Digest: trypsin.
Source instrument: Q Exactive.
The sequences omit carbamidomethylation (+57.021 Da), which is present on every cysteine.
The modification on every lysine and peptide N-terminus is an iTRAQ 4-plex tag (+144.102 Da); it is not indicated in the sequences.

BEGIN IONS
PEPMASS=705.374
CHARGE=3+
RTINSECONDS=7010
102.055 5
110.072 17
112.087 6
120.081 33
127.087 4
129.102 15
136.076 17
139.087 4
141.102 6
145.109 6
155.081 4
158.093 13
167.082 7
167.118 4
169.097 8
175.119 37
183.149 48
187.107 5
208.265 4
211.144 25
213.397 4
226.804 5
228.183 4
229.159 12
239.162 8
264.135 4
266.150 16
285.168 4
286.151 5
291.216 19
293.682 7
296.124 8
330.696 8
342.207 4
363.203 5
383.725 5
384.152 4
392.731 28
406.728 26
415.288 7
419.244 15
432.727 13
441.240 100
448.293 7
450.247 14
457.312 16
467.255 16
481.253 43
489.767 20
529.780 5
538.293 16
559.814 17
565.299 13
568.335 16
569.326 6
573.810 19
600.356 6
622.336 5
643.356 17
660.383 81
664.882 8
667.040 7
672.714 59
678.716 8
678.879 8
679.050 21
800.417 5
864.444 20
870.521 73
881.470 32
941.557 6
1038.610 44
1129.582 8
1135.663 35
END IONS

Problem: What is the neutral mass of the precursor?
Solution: The expression (m/z − 1.00728) × 3 evaluates to 2113.100 Da.

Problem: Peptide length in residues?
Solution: The peptide has 17 residues.

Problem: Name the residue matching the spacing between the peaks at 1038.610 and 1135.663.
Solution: The spacing comes out at 97.053. That corresponds to proline (P), residue mass 97.053.

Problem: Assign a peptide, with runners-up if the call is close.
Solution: RREPES[Phospho]PPAPIPLFGAR
Estimated probability: 0.99
Also possible: none found

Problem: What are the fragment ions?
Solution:
441.240,b6-H3PO4++
660.383,y6
870.521,y8
672.714,prec-H3PO4+++
183.149,int. PI-CO
1038.610,y10
175.119,y1
1135.663,y11
120.081,imm. F
881.470,b6-H3PO4
406.728,b5++
211.144,int. PI
489.767,b7-H3PO4++
573.810,b9-H3PO4++
643.356,y6-NH3
568.335,y11++
266.150,int. PPA
538.293,b8-H3PO4++
457.312,b2
450.247,y4
158.093,y1-NH3
229.159,b2++
678.879,b11-H3PO4++
330.696,y6++
169.097,int. PA
293.682,b3++
941.557,y9
112.087,imm. R-NH3
569.326,b3-NH3
141.102,int. PA-CO
145.109,tag ion
622.336,b10-H3PO4++
363.203,int. PPAP
102.055,imm. E
286.151,y3-NH3
342.207,b4++
285.168,b3-NH3++